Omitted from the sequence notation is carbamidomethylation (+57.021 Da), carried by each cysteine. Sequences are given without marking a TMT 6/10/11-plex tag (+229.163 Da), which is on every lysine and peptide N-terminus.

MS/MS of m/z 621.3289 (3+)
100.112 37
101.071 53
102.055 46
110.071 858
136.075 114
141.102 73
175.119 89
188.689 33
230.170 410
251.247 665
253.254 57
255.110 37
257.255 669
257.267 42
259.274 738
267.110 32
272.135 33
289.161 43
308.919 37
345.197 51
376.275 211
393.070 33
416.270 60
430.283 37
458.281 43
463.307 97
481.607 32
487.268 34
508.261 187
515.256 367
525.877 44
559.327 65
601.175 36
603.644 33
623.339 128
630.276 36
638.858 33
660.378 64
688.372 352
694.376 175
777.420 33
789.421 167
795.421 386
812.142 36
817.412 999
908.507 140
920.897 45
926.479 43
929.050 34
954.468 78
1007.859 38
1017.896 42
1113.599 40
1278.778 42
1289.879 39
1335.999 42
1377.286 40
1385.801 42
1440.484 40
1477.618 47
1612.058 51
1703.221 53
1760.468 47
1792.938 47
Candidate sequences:
  DLTEEHITACSK [99%]
Modified residues: only the fixed ones; Formula: C73[13C]8H134N18[15N]2O27S; Calculated monoisotopic mass: 1860.9657 Da; Mass error: -0.4 ppm; Matched intensity: 50%; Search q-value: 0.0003; Protein: Mitochondria-eating protein (MGAL_10B062570, A0A8B6BF25); Neutral mass: 1860.965 Da
Peak identities:
- 376.275: y1
- 463.307: y2
- 623.339: y3
- 694.376: y4
- 795.421: y5
- 908.507: y6
- 345.197: b1
- 458.281: b2
- 559.327: b3
- 688.372: b4
- 817.412: b5
- 954.468: b6
- 777.420: y5-H2O
- 430.283: a2
- 660.378: a4
- 789.421: a5
- 926.479: a6
- 267.110: int(EH)
- 102.055: imm. E
- 110.071: imm. H
- 230.170: tag ion

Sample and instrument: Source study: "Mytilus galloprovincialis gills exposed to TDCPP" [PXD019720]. Organism of origin: Mytilus galloprovincialis. Conditions of this sample: run type: fraction series; material: gills; mixed conditions: control, solvent control (acetone) and TDCPP 10 µg/L at 7 and 28 days; extract: high pH reversed-phase peptide fraction; fraction: fraction 4. Enzyme: trypsin. The spectra were recorded on LTQ Orbitrap Elite.